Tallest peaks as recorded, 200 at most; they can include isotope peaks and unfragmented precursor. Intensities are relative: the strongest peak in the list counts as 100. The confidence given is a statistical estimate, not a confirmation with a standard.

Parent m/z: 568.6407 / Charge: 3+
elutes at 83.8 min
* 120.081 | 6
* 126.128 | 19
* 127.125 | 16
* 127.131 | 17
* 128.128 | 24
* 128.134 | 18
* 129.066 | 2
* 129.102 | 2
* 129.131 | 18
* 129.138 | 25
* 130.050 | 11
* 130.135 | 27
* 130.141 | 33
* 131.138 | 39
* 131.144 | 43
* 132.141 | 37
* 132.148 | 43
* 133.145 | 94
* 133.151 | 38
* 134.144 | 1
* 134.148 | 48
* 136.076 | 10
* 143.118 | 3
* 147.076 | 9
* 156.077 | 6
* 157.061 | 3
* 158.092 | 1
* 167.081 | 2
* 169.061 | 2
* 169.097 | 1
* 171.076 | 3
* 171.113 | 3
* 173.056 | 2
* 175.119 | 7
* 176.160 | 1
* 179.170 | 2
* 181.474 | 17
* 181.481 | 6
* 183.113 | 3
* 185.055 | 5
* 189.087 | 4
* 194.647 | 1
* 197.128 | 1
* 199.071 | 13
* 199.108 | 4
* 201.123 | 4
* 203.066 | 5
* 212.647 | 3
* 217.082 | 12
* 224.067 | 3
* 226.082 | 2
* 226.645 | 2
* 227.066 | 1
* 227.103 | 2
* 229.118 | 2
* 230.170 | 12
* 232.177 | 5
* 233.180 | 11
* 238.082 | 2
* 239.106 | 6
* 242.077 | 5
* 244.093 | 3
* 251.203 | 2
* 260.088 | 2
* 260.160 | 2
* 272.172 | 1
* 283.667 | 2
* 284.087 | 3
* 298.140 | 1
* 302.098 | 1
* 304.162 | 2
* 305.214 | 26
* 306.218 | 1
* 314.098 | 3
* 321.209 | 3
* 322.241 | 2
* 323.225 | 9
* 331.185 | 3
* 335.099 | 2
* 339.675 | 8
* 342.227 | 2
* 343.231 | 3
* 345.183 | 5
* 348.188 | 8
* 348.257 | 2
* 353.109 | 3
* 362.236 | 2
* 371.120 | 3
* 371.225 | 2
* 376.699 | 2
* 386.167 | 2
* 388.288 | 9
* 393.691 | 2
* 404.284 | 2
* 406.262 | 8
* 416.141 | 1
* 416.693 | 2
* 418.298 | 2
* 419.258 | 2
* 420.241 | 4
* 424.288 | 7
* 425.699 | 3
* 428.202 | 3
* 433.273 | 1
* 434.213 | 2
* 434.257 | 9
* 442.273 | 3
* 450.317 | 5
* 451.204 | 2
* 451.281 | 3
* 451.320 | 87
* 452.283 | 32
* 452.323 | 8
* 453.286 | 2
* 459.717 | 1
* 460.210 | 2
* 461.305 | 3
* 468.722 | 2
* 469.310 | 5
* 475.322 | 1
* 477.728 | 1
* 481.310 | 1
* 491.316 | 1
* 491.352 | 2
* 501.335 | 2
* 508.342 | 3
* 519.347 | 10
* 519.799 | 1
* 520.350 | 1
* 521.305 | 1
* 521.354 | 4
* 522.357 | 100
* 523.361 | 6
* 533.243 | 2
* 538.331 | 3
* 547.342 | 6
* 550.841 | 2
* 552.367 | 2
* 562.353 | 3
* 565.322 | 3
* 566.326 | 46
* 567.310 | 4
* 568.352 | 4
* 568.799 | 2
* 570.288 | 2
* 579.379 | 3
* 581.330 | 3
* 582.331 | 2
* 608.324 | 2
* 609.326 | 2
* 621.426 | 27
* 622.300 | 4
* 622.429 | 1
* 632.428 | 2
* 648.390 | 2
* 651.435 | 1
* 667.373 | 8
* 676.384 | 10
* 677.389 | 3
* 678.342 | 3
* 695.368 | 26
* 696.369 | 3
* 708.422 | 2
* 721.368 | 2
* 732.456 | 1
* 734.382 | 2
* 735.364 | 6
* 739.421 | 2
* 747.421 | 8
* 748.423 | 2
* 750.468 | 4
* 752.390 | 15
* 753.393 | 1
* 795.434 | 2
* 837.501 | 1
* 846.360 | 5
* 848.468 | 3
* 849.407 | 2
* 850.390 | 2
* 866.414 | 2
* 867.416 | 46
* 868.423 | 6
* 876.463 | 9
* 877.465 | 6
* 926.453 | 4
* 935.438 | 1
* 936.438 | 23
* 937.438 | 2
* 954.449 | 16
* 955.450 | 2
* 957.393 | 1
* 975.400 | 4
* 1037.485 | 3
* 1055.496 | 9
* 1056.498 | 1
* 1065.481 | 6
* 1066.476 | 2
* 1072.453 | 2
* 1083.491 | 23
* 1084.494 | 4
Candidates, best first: {"(tmtpro)-FNEGDSEVAK(tmtpro)": 0.99}
Monoisotopic mass: 1702.9023 Da | Cleavages seen: 9 of 9
Annotated peaks: 451.32 y1, 522.36 y2, 621.43 y3, 750.47 y4, 837.50 y5, 419.26 y5++, 452.28 b1, 566.33 b2, 695.37 b3, 752.39 b4, 867.42 b5, 954.45 b6, 1083.49 b7, 732.46 y4-H2O, 678.34 b3-NH3, 734.38 b4-H2O, 735.36 b4-NH3, 849.41 b5-H2O, 850.39 b5-NH3, 936.44 b6-H2O, 1065.48 b7-H2O, 424.29 a1, 538.33 a2, 667.37 a3, 926.45 a6, 1055.50 a7, 143.12 internal VA-CO, 171.11 internal VA, 173.06 internal GD, 185.06 internal DS-H2O, 189.09 internal SE-CO, 199.07 internal SE-H2O, 201.12 internal EV-CO, 203.07 internal DS, 217.08 internal SE, 226.08 internal NE-H2O, 229.12 internal EV, 242.08 internal GDS-H2O, 244.09 internal NE, 260.09 internal GDS, 284.09 internal EGD-H2O, 302.10 internal EGD, 416.14 internal NEGD, 120.08 F immonium, 305.21 cleaved tag, 126.13 reporter ion, 127.13 reporter ion, 127.13 reporter ion, 128.13 reporter ion, 128.13 reporter ion, 129.13 reporter ion, 129.14 reporter ion, 130.14 reporter ion, 130.14 reporter ion, 131.14 reporter ion, 131.14 reporter ion, 132.14 reporter ion, 132.15 reporter ion, 133.15 reporter ion, 133.15 reporter ion, 134.14 reporter ion, 134.15 reporter ion, 306.22 cleaved tag iso1, 452.32 y1 iso1, 453.29 b1 iso1, 523.36 y2 iso1, 622.43 y3 iso1, 696.37 b3 iso1, 753.39 b4 iso1, 868.42 b5 iso1, 937.44 b6-H2O iso1, 955.45 b6 iso1, 1056.50 a7 iso1, 1066.48 b7-H2O iso1, 1084.49 b7 iso1

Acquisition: Species in the dataset: Homo sapiens and Mus musculus. Digestion enzyme: trypsin. Acquisition details: instrument Orbitrap Eclipse, fragmentation HCD.